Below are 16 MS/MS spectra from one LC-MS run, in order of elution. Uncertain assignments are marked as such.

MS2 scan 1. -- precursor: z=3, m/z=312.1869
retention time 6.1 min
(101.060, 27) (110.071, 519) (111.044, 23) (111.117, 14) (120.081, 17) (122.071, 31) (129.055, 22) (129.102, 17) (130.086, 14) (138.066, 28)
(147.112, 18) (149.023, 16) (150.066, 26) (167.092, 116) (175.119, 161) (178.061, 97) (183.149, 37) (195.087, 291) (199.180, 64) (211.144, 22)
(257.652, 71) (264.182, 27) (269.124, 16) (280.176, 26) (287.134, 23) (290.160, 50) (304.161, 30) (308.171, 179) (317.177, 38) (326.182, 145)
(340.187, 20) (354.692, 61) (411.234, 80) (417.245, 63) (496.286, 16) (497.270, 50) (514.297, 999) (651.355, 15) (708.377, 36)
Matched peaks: 175.12 [y1], 304.16 [y2], 417.25 [y3], 514.30 [y4], 257.65 [y4 2+], 651.36 [y5], 326.18 [y5 2+], 708.38 [y6], 354.69 [y6 2+], 411.23 [y7 2+], 287.13 [y2-NH3], 496.29 [y4-H2O], 497.27 [y4-NH3], 317.18 [y5-H2O 2+], 199.18 [a2], 167.09 [int(GH-CO)], 183.15 [int(PI-CO)], 195.09 [int(GH)], 211.14 [int(PI)], 308.17 [int(LGH)], 340.19 [int(PIE)], 110.07 [immonium H]
Proposed peptide: ILGHPIER
Reliability: 90%
Molecular formula: C42H71N13O11
Bonds covered: 7 of 7
Stretches of unproven order: none

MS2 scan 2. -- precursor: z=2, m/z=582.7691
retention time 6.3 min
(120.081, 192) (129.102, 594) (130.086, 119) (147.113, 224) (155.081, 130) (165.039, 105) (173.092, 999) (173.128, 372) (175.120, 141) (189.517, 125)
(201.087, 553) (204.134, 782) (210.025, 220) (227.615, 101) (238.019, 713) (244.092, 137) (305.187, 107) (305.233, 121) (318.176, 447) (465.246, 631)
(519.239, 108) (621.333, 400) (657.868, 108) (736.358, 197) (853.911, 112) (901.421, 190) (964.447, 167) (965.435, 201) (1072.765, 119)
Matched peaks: 147.11 [y1], 204.13 [y2], 318.18 [y3], 465.25 [y4], 621.33 [y6], 736.36 [y7], 964.45 [y9], 201.09 [b2], 129.10 [y1-H2O], 130.09 [y1-NH3], 173.09 [a2], 244.09 [int(EN)], 120.08 [immonium F]
Proposed peptide: AENNDGVFNGK
Reliability: 98%
Molecular formula: C48H73N15O19
Bonds covered: 7 of 10
Stretches of unproven order: A1-E2, G6-V7

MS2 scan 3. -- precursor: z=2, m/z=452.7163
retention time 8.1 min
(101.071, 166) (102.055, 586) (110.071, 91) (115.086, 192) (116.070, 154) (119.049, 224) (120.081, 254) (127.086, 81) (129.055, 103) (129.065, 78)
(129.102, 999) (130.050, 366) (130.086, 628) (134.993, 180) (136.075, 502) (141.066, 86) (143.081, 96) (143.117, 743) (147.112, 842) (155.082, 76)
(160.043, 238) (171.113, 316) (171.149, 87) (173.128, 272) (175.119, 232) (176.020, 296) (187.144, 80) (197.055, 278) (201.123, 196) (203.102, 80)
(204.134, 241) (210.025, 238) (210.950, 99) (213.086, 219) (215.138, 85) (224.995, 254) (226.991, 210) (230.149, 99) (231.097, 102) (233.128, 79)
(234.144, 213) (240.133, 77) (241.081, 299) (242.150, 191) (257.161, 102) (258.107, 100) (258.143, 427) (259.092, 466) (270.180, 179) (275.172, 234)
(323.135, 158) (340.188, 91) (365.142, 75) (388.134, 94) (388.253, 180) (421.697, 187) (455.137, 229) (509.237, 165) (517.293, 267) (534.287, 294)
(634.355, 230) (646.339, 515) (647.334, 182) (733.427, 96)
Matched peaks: 147.11 [y1], 275.17 [y2], 388.25 [y3], 517.29 [y4], 646.34 [y5], 259.09 [b2], 388.13 [b3], 129.10 [y1-H2O], 130.09 [y1-NH3], 257.16 [y2-H2O], 258.14 [y2-NH3], 241.08 [b2-H2O], 102.06 [a1], 231.10 [a2], 101.07 [immonium Q]
Proposed peptide: EEEELQK
Reliability: 15%
Also possible: EEEEQLK - 10%; none of these - 75%
Two adjacent residues could be the other way round.

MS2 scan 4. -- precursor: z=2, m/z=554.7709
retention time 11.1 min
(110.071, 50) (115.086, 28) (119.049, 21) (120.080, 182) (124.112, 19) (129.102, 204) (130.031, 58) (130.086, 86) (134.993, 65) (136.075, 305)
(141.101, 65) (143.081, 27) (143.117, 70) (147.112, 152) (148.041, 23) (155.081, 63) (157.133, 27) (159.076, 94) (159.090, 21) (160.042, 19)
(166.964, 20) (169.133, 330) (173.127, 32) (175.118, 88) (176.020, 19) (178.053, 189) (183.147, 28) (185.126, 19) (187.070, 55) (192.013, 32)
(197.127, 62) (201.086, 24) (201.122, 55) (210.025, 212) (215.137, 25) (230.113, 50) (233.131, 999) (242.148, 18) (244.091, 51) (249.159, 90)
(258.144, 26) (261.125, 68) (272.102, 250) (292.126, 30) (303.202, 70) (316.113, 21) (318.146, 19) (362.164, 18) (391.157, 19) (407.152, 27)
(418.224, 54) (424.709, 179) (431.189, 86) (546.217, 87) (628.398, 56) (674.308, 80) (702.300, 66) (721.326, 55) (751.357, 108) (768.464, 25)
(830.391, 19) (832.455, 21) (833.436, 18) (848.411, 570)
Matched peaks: 147.11 [y1], 303.20 [y3], 418.22 [y4], 751.36 [y7], 848.41 [y8], 424.71 [y8 2+], 261.13 [b2], 129.10 [y1-H2O], 130.09 [y1-NH3], 197.13 [b2-CH4SO], 233.13 [a2], 155.08 [int(PG)], 431.19 [int(PGFE)], 546.22 [int(PGFED)], 120.08 [immonium F]
Proposed peptide: M[Oxidation]IPGFEDGVK
Reliability: 75%
Also possible: none of these - 25%

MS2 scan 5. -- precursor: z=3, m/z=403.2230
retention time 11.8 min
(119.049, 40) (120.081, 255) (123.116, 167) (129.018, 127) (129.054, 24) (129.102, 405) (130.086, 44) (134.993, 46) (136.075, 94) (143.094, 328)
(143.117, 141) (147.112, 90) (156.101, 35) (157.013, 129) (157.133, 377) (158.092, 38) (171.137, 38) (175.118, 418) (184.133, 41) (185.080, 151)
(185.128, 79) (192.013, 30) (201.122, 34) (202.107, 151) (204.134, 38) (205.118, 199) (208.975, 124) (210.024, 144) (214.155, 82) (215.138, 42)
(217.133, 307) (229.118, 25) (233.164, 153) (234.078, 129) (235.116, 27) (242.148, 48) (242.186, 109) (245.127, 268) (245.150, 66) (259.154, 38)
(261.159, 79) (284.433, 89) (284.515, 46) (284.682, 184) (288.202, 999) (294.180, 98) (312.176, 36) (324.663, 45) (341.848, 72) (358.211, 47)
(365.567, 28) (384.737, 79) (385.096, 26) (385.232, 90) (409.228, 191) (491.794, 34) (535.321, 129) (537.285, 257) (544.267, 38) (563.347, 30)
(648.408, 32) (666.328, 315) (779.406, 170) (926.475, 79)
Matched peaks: 175.12 [y1], 312.18 [y2], 409.23 [y3], 205.12 [y3 2+], 537.29 [y5], 666.33 [y6], 779.41 [y7], 926.48 [y8], 341.85 [y9 3+], 185.13 [b2], 158.09 [y1-NH3], 324.66 [y6-H2O 2+], 157.13 [a2], 358.21 [int(IPF)], 120.08 [immonium F]
Proposed peptide: AIPFIEGAPHR
Reliability: 90%
Molecular formula: C56H86N16O14
Bonds covered: 8 of 10
Stretches of unproven order: A1-I2, G7-A8

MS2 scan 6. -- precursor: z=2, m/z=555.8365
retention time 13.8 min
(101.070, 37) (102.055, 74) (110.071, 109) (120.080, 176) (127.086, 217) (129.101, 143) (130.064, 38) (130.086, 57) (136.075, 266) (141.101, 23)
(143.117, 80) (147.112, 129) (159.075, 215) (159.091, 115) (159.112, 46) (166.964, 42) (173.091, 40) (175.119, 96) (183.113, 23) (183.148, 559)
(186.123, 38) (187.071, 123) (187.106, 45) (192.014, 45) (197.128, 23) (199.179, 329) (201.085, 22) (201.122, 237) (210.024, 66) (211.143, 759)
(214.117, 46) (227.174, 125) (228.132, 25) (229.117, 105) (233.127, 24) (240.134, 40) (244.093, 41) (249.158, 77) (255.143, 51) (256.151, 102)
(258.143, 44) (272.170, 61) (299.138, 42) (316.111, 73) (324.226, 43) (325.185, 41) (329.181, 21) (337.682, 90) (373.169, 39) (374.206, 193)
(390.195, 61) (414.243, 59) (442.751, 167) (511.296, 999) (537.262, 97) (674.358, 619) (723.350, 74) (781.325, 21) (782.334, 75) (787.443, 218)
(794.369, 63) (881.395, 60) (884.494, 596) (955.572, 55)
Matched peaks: 175.12 [y1], 272.17 [y2], 414.24 [y4], 511.30 [y5], 256.15 [y5 2+], 674.36 [y6], 337.68 [y6 2+], 787.44 [y7], 884.49 [y8], 442.75 [y8 2+], 227.17 [b2], 324.23 [b3], 255.14 [y2-NH3], 199.18 [a2], 183.15 [int(LP-CO)], 211.14 [int(LP)], 240.13 [int(PAA)], 374.21 [int(PLY)], 136.08 [immonium Y]
Proposed peptide: ILPLYPAAPR
Reliability: 98%
Molecular formula: C54H87N13O12
Bonds covered: 7 of 9
Stretches of unproven order: none

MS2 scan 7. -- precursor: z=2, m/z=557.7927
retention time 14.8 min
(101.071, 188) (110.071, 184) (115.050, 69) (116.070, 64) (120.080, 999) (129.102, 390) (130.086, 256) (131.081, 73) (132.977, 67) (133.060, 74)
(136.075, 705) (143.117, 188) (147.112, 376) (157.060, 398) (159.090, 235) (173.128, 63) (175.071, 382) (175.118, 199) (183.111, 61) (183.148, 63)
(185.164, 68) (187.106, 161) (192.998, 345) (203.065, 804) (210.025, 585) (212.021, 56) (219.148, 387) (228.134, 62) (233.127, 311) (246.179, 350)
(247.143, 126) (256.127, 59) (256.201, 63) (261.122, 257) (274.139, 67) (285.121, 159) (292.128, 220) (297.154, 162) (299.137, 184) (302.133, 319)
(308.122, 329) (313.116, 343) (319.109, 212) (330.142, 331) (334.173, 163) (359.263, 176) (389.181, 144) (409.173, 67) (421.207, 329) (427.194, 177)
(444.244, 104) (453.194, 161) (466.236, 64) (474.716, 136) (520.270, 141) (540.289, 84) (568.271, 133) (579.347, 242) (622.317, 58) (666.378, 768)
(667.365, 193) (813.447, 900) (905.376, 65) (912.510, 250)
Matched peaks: 147.11 [y1], 246.18 [y2], 359.26 [y3], 579.35 [y5], 666.38 [y6], 813.45 [y7], 912.51 [y8], 203.07 [b2], 302.13 [b3], 129.10 [y1-H2O], 130.09 [y1-NH3], 175.07 [a2], 274.14 [a3], 219.15 [int(VF-CO)], 247.14 [int(VF)], 292.13 [int(FSG)], 308.12 [int(SGY)], 334.17 [int(VFS)], 421.21 [int(SGYL)], 120.08 [immonium F], 136.08 [immonium Y]
Proposed peptide: SDVFSGYLVK
Reliability: 98%
Molecular formula: C52H79N11O16
Bonds covered: 7 of 9
Stretches of unproven order: S1-D2, G6-Y7

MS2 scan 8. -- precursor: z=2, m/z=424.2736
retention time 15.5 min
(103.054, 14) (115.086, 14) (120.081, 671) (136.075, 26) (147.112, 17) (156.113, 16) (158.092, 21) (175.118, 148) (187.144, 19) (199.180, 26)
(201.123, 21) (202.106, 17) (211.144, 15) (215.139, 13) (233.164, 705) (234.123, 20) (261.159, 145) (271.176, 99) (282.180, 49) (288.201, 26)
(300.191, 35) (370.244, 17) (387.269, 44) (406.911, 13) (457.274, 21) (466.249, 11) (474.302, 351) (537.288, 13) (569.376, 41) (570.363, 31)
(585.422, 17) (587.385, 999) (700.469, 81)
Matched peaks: 175.12 [y1], 288.20 [y2], 387.27 [y3], 474.30 [y4], 587.39 [y5], 700.47 [y6], 261.16 [b2], 158.09 [y1-NH3], 271.18 [y2-NH3], 370.24 [y3-NH3], 457.27 [y4-NH3], 569.38 [y5-H2O], 570.36 [y5-NH3], 233.16 [a2], 201.12 [int(IS)], 282.18 [int(ISV-H2O)], 300.19 [int(ISV)], 120.08 [immonium F]
Proposed peptide: FIISVLR
Reliability: 99%
Molecular formula: C41H70N10O9
Bonds covered: 6 of 6
Stretches of unproven order: none

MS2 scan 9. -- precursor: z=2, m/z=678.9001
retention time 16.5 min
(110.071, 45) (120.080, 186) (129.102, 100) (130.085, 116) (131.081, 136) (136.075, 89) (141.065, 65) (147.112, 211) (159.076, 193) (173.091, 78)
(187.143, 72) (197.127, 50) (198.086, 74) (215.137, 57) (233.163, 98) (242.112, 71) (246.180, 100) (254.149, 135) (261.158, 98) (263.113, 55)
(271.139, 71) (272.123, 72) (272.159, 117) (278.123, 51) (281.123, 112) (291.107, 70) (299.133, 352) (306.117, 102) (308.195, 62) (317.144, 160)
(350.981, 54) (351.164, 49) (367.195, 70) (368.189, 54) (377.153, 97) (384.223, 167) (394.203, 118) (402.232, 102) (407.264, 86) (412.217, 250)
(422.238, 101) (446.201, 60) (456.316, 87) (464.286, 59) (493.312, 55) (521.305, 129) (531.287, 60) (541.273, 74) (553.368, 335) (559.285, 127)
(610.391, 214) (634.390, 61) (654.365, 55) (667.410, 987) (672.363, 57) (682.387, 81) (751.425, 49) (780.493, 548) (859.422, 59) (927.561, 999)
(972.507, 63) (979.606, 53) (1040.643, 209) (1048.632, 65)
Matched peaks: 147.11 [y1], 246.18 [y2], 456.32 [y4], 553.37 [y5], 610.39 [y6], 667.41 [y7], 780.49 [y8], 927.56 [y9], 464.29 [y9 2+], 1040.64 [y10], 159.08 [b2], 317.14 [b4], 129.10 [y1-H2O], 130.09 [y1-NH3], 141.07 [b2-H2O], 198.09 [b3-H2O], 299.13 [b4-H2O], 412.22 [b5-H2O], 559.29 [b6-H2O], 672.36 [b7-H2O], 131.08 [a2], 187.14 [int(TI-CO)], 197.13 [int(TI-H2O)], 215.14 [int(TI)], 233.16 [int(IF-CO)], 254.15 [int(GTI-H2O)], 261.16 [int(IF)], 272.16 [int(GTI)], 308.20 [int(PPL)], 407.26 [int(PPLV)], 120.08 [immonium F]
Proposed peptide: GTGTIFLGGPPLVK
Reliability: 99%
Molecular formula: C64H105N15O17
Bonds covered: 10 of 13
Stretches of unproven order: G1-T2, G3-T4, P11-L12

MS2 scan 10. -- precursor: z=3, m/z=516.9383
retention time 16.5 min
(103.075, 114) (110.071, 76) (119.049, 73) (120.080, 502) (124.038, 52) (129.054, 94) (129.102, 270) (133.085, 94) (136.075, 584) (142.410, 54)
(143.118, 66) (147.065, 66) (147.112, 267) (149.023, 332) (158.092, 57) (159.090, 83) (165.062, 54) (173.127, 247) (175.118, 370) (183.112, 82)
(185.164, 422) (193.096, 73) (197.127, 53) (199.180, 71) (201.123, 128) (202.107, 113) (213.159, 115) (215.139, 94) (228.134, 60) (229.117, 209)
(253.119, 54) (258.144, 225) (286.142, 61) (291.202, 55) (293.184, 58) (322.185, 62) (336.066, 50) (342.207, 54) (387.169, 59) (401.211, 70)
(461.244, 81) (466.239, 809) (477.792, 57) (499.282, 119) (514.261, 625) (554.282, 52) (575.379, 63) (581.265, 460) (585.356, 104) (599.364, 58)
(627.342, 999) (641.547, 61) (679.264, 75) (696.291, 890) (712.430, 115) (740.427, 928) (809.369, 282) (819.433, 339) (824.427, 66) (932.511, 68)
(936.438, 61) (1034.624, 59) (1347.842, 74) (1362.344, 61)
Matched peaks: 175.12 [y1], 322.19 [y2], 466.24 [y4], 581.27 [y5], 696.29 [y6], 809.37 [y7], 514.26 [b4], 627.34 [b5], 740.43 [b6], 158.09 [y1-NH3], 679.26 [y6-NH3], 712.43 [a6], 201.12 [int(LD-CO)], 229.12 [int(LD)], 120.08 [immonium F]
Proposed peptide: ERLDLLLDDGSFR
Reliability: 99%
Molecular formula: C67H109N19O23
Bonds covered: 8 of 12
Stretches of unproven order: E1-D4, G10-S11

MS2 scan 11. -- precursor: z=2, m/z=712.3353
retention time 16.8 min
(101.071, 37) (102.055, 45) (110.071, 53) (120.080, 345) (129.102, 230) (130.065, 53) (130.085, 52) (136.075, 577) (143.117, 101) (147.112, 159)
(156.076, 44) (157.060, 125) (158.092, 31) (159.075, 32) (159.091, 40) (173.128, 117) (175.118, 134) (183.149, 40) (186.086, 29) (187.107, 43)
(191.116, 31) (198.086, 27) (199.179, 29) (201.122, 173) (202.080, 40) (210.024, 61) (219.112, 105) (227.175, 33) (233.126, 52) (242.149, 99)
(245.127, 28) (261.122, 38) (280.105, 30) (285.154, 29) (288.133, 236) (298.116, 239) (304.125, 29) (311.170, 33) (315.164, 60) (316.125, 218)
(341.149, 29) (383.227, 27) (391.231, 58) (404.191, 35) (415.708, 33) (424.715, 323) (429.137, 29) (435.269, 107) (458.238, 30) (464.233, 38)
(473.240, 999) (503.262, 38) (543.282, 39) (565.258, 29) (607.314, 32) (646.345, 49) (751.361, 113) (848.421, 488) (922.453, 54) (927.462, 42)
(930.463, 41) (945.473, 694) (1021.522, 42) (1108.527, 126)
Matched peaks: 175.12 [y1], 435.27 [y3], 607.31 [y5], 848.42 [y8], 424.72 [y8 2+], 945.47 [y9], 473.24 [y9 2+], 1108.53 [y10], 316.13 [b2], 158.09 [y1-NH3], 415.71 [y8-H2O 2+], 927.46 [y9-H2O], 464.23 [y9-H2O 2+], 298.12 [b2-H2O], 102.06 [a1], 288.13 [a2], 202.08 [int(GSG)], 233.13 [int(YP-CO)], 261.12 [int(YP)], 120.08 [immonium F], 136.08 [immonium Y], 159.09 [immonium W]
Proposed peptide: EWYPPGSGDIFR
Reliability: 95%
Molecular formula: C67H90N16O19
Bonds covered: 6 of 11
Stretches of unproven order: E1-W2, P5-S7, G8-D9, I10-F11

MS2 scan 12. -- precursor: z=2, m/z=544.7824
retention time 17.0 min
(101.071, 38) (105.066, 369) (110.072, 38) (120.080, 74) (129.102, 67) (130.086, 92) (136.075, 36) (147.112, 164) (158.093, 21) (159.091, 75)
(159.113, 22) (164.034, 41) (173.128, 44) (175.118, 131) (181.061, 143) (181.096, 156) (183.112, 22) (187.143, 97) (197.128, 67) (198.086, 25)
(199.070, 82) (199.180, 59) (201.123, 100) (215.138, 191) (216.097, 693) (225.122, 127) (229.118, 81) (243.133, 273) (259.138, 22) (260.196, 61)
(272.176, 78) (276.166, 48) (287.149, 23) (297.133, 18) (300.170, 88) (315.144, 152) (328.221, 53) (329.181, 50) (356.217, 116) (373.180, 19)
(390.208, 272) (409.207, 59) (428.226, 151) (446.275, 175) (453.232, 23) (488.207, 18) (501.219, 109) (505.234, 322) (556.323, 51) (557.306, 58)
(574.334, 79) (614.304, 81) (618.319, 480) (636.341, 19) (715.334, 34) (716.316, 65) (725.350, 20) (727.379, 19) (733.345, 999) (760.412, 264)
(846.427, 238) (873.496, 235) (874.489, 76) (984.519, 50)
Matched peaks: none
Proposed peptide: not identified

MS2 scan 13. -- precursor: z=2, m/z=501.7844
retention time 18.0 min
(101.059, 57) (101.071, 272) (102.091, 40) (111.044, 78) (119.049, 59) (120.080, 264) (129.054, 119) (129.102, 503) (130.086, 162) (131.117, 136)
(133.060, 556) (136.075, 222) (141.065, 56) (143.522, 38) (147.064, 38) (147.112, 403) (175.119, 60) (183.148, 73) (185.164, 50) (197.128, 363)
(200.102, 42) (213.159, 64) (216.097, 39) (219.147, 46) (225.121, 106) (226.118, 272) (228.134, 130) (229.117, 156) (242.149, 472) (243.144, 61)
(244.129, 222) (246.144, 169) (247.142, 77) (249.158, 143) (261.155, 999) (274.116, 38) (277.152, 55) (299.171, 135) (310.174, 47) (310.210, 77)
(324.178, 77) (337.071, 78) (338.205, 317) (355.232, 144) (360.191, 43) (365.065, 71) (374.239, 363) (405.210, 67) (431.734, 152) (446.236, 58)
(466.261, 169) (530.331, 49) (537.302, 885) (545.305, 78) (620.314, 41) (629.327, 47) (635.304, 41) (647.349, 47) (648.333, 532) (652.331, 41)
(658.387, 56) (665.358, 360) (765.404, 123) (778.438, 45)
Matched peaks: 147.11 [y1], 261.16 [y2], 374.24 [y3], 537.30 [y4], 665.36 [y5], 778.44 [y6], 225.12 [b2], 338.21 [b3], 466.26 [b4], 629.33 [b5], 129.10 [y1-H2O], 130.09 [y1-NH3], 243.14 [y2-H2O], 244.13 [y2-NH3], 648.33 [y5-NH3], 197.13 [a2], 310.21 [a3], 228.13 [int(IN)], 242.15 [int(LQ)], 249.16 [int(YI-CO)], 277.15 [int(YI)], 355.23 [int(LLQ)], 405.21 [int(LQY)], 101.07 [immonium Q], 136.08 [immonium Y]
Proposed peptide: [Gln->pyro-Glu]-QLLQYINK
Reliability: 95%
Molecular formula: C47H75N11O13
Bonds covered: 6 of 7
Stretches of unproven order: Q1-L2

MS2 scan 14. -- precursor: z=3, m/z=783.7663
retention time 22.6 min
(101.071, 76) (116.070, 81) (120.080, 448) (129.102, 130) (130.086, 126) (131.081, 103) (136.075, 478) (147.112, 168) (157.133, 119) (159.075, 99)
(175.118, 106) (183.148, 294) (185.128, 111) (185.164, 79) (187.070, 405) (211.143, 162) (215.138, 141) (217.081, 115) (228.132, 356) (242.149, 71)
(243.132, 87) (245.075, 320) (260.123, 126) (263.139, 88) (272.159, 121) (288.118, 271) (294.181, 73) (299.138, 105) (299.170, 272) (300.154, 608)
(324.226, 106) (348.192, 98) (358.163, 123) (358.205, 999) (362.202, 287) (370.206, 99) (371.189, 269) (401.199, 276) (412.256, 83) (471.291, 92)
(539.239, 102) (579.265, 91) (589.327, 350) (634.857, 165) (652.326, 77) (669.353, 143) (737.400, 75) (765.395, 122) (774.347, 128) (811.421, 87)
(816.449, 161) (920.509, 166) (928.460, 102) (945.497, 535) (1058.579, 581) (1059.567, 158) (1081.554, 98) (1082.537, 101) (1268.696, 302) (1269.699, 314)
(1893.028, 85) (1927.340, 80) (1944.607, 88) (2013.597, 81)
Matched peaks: 147.11 [y1], 362.20 [y4], 589.33 [y6], 816.45 [y8], 945.50 [y9], 1058.58 [y10], 1268.70 [y12], 634.86 [y12 2+], 187.07 [b2], 300.15 [b3], 371.19 [b4], 669.35 [b7], 1081.55 [b11], 129.10 [y1-H2O], 130.09 [y1-NH3], 928.46 [y9-NH3], 539.24 [b6-NH3], 652.33 [b7-NH3], 159.08 [a2], 272.16 [a3], 299.17 [int(ANI)], 324.23 [int(PLL)], 370.21 [int(IAAN)], 412.26 [int(NIAL)], 1269.70 [y12 isotope]
Proposed peptide: DAIAANIALNNPLLENINISGAK
Reliability: 99%
Molecular formula: C102H173N29O34
Bonds covered: 11 of 22
Stretches of unproven order: D1-A2, A5-I7, A8-N11, P12-L13, N16-I17, N18-I19, S20-A22

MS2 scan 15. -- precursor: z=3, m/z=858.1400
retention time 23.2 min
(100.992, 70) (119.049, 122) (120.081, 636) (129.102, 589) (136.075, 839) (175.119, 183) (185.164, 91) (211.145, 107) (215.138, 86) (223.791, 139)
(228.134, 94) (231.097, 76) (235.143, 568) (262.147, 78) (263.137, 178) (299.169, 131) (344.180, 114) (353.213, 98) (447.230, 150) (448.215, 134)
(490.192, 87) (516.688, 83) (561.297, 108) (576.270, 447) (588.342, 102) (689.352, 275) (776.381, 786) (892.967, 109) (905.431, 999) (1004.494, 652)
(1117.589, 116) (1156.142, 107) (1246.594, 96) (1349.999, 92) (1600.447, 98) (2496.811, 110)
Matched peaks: 175.12 [y1], 262.15 [y2], 447.23 [y4], 576.27 [y5], 689.35 [y6], 776.38 [y7], 905.43 [y8], 1004.49 [y9], 1117.59 [y10], 892.97 [y17 2+], 263.14 [b2], 448.22 [b4], 561.30 [b5], 1156.14 [b22 2+], 235.14 [a2], 215.14 [int(LT)], 228.13 [int(VQ)], 231.10 [int(TE)], 299.17 [int(QGI)], 344.18 [int(LTE)], 136.08 [immonium Y]
Proposed peptide: YVQGIVKPGLGLTELVESLENASR
Reliability: 99%
Molecular formula: C114H190N30O37
Bonds covered: 13 of 23
Stretches of unproven order: Y1-V2, Q3-G4, V6-K7, P8-E14, N21-A22

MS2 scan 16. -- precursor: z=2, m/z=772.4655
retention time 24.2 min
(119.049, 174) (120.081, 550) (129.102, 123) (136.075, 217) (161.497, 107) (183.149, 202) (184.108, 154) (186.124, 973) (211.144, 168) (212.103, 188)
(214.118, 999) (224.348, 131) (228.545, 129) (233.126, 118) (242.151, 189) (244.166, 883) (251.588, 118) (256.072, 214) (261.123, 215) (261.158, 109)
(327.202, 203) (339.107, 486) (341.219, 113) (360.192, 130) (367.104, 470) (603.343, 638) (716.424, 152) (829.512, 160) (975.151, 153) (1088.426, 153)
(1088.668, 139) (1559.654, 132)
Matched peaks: 244.17 [y2], 603.34 [y5], 716.42 [y6], 829.51 [y7], 214.12 [b2], 327.20 [b3], 129.10 [y1-H2O], 186.12 [a2], 183.15 [int(LP-CO)], 211.14 [int(LP)], 233.13 [int(PY-CO)], 242.15 [int(IQ)], 261.12 [int(PY)], 261.16 [int(FL)], 341.22 [int(VIQ)], 360.19 [int(PYV)], 120.08 [immonium F], 136.08 [immonium Y]
Proposed peptide: NVIQFLLLPYVPK
Reliability: 95%
Molecular formula: C77H122N16O17
Bonds covered: 6 of 12
Stretches of unproven order: N1-V2, Q4-L6, P9-V11, P12-K13

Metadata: Organisms in this study: Dictyostelium discoideum and Salmonella enterica subsp. enterica serovar Typhimurium str. 14028S. The study asks how the Salmonella Typhimurium effectors SopB and SifA remodel the Salmonella-containing vacuole in the amoeba Dictyostelium discoideum. Fractions enriched in the vacuoles were isolated from amoebae infected with wild-type, sopB or sifA bacteria and analysed by gel-fractionated shotgun proteomics. Sample details: fraction: gel slice 5. Protein digestion was performed with trypsin. Instrument: Q Exactive (fragmentation by HCD).